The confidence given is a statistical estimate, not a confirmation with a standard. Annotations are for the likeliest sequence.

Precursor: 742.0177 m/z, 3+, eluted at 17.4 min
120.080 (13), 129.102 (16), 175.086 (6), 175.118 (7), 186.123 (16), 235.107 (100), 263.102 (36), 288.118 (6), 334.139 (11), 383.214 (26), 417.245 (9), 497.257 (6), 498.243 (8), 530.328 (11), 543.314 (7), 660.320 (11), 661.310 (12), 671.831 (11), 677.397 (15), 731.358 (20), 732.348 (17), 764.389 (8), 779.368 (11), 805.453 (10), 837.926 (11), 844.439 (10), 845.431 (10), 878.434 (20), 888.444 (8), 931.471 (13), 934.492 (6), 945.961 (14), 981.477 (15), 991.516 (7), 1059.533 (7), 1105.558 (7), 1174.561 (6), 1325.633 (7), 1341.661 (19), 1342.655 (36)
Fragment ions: 175.118 is y1 +R, 383.214 is y3 +HA, 497.257 is y4 +N, 660.320 is y5 +Y, 731.358 is y6 +A, 844.439 is y7 +L, 931.471 is y8 +S, 1059.533 is y9 +Q, 1174.561 is y10 +N(deam), 1342.655 is y12 +PA, 671.831 is y12++, 764.389 is y14++ +GK, 837.926 is y15++ +F, 888.444 is y16++ +T, 945.961 is y17++ +D, 981.477 is y18++ +A, 263.102 is b2 +DF, 334.139 is b3 +A, 1325.633 is y12-NH3, 235.107 is a2, 186.123 is internal GK, 288.118 is internal ADT, 120.080 is imm(F)
What it could be:
* DFADTFGKPAN(deam)QSLAYNHAR - 0.90
* DFADTFGKPANQ(deam)SLAYNHAR - 0.05
Mods: deamidation on N11
Chemical formula: C98H142N28O32
Calculated monoisotopic mass: 2223.0345 Da
Error: -1.4 ppm
Explained intensity: 67%
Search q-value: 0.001
Observed mass: 2223.031 Da
Residues whose order the peaks leave open: D1-F2, G7-K8, P9-A10, H18-A19

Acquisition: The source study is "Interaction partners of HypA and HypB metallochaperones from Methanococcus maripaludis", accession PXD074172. Derived from Methanococcus maripaludis. Sample conditions: material: Strep-Tactin affinity-purified protein complexes. Enzymatic digestion was performed using trypsin. Acquisition instrument: Orbitrap Fusion Lumos.